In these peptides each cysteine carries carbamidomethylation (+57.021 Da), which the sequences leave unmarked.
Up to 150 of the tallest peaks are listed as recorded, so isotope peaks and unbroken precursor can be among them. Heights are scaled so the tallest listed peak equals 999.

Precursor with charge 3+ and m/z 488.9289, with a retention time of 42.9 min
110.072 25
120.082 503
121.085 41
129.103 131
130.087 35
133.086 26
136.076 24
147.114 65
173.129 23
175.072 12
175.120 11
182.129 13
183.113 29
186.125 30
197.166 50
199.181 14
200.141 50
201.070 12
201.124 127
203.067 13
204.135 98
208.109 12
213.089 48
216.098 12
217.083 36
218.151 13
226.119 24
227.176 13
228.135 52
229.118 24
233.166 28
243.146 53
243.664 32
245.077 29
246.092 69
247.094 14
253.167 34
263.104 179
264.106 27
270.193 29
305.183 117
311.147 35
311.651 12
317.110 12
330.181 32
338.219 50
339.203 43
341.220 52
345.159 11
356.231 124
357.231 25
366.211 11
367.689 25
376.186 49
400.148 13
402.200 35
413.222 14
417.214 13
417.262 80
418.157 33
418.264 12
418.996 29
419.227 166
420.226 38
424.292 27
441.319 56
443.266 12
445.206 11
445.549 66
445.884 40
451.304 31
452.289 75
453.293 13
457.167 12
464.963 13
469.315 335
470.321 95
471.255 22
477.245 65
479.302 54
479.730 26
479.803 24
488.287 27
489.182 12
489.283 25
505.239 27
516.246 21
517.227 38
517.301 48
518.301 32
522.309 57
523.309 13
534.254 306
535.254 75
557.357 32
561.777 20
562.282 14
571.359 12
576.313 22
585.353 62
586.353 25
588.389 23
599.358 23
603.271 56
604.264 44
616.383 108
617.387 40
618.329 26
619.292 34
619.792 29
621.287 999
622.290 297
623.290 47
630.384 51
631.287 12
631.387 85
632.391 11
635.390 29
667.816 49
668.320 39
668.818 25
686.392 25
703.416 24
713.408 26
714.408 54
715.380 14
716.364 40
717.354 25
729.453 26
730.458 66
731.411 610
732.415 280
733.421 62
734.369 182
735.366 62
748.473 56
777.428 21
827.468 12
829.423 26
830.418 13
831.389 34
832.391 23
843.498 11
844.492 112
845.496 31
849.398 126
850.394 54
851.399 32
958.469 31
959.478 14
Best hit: KNILFDLSDNTGK
P(correct): 99%
Molecular formula: C64H105N17O22 | Monoisotopic mass: 1463.7620 Da | Precursor error: +2.0 ppm | Matched intensity: 74% | Taxon: Homo sapiens | Measured neutral mass: 1463.765 Da | Order not fixed by the main ion series: K1-N2
Interpreted peaks:
120.08	Imm-F
121.09	Imm-F 13C
129.10	y1-H2O
130.09	y1-NH3
147.11	y1
173.13	internal LS-CO
175.07	internal SD-CO
183.11	internal LS-H2O
186.13	y2-H2O
199.18	internal IL-CO
200.14	internal NI-CO
201.12	internal LS
203.07	internal SD
204.14	y2
216.10	internal NT
226.12	b2-NH3
227.18	internal IL
228.14	internal NI
229.12	internal DL
243.15	b2
263.10	internal FD
264.11	internal FD 13C
305.18	y3
311.15	y6²⁺
311.65	y6²⁺ 13C
317.11	internal SDN
338.22	b3-H2O
339.20	b3-NH3
341.22	internal NIL
356.23	b3
357.23	b3 13C
366.21	b6²⁺
367.69	y7²⁺
376.19	internal LFD
402.20	y4-NH3
418.16	internal SDNT
419.23	y4
420.23	y4 13C
441.32	a4
451.30	b4-H2O
452.29	b4-NH3
453.29	b4-NH3 13C
469.32	b4
470.32	b4 13C
488.29	internal NILF
516.25	y5-H2O
517.23	y5-NH3
534.25	y5
535.25	y5 13C
588.39	a5
599.36	b5-NH3
603.27	y6-H2O
604.26	y6-NH3
616.38	b5
617.39	b5 13C
621.29	y6
622.29	y6 13C
623.29	y6 13C2
703.42	a6
713.41	b6-H2O
716.36	y7-H2O
731.41	b6
732.42	b6 13C
733.42	b6 13C2
734.37	y7
827.47	b7-NH3
831.39	y8-H2O
832.39	y8-H2O 13C
844.49	b7
845.50	b7 13C
849.40	y8
850.39	y8 13C
851.40	y8 13C2

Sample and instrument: The sample derives from Homo sapiens. Proteins were cut into peptides with trypsin. The fragmentation method was HCD.